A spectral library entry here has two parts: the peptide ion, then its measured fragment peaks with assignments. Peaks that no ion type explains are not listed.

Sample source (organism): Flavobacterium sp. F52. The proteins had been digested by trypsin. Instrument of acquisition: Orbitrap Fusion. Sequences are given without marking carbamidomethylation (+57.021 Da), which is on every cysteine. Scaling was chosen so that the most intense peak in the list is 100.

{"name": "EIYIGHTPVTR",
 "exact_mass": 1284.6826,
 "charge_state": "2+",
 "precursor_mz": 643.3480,
 "peaks": [[215.142, 10, "a_2"], [243.134, 7, "b_2"], [346.697, 5, "y_6-H2O²⁺"], [375.208, 6, "y_7-H2O²⁺"], [388.185, 7, "b_3-H2O"], [406.195, 27, "b_3"], [440.749, 5, "y_8²⁺"], [472.285, 30, "y_4"], [513.775, 10, "y_9-NH3²⁺"], [522.283, 38, "y_9²⁺"], [555.330, 5, "y_5-H2O"], [573.336, 23, "y_5"], [578.829, 11, "y_10²⁺"], [634.337, 55, "p-H2O²⁺"], [710.393, 35, "y_6"], [749.396, 6, "y_7-H2O"], [767.412, 100, "y_7"], [814.411, 8, "b_7"], [880.500, 30, "y_8"], [1043.560, 10, "y_9"]]}
Confidence in the match: high

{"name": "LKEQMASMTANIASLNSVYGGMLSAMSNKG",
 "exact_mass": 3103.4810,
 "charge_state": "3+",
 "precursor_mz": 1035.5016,
 "peaks": [[405.209, 94, "y_4"], [536.250, 94, "y_5"], [603.284, 36, "b_11²⁺"], [607.283, 64, "y_6"], [608.275, 37, "y_12²⁺"], [659.826, 19, "b_12²⁺"], [694.315, 100, "y_7"], [695.340, 85, "b_13²⁺"], [701.367, 28, "b_6"], [738.865, 34, "b_14²⁺"], [786.401, 28, "b_15-H2O²⁺"], [807.400, 38, "y_8"], [852.421, 84, "b_16²⁺"], [886.938, 25, "b_17-H2O²⁺"], [887.434, 33, "b_17-NH3²⁺"], [895.940, 65, "b_17²⁺"], [936.468, 91, "b_18-H2O²⁺"], [945.472, 54, "b_18²⁺"], [945.975, 84, "b_18²⁺ isotope"], [995.459, 27, "y_10"], [1018.004, 27, "b_19-H2O²⁺"], [1027.008, 31, "b_19²⁺"], [1027.505, 61, "b_19²⁺ isotope"], [1029.500, 37, "p-H2O³⁺"], [1029.826, 76, "p-NH3³⁺"], [1052.484, 100, "y_11"], [1055.521, 37, "b_20²⁺"], [1140.537, 19, "b_22-H2O²⁺"], [1206.089, 20, "b_23²⁺"], [1215.546, 76, "y_12"]]}
Confidence in the match: high

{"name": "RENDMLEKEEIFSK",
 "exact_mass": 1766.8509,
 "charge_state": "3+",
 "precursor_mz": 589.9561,
 "peaks": [[234.146, 9, "y_2"], [372.177, 10, "internal EEI"], [381.210, 19, "y_3"], [440.741, 24, "y_7²⁺"], [494.297, 9, "y_4"], [496.258, 9, "y_8-H2O²⁺"], [505.261, 11, "y_8²⁺"], [515.218, 100, "b_4"], [561.803, 10, "y_9²⁺"], [564.262, 11, "b_9-H2O²⁺"], [573.262, 27, "b_9²⁺"], [583.950, 21, "p-H2O³⁺"], [584.284, 48, "p-NH3³⁺"], [623.336, 24, "y_5"], [627.325, 12, "y_10²⁺"], [627.825, 16, "y_10²⁺ isotope"], [637.786, 46, "b_10²⁺"], [646.258, 88, "b_5"], [694.332, 13, "b_11²⁺"], [694.832, 19, "b_11²⁺ isotope"], [731.352, 16, "a_6"], [734.367, 10, "y_6-H2O"], [752.378, 56, "y_6"], [759.341, 72, "b_6"], [767.862, 8, "b_12²⁺"], [768.364, 13, "b_12²⁺ isotope"], [860.390, 13, "a_7"], [880.472, 32, "y_7"], [888.383, 79, "b_7"], [992.490, 9, "y_8-NH3"], [1009.519, 22, "y_8"]]}
Confidence in the match: high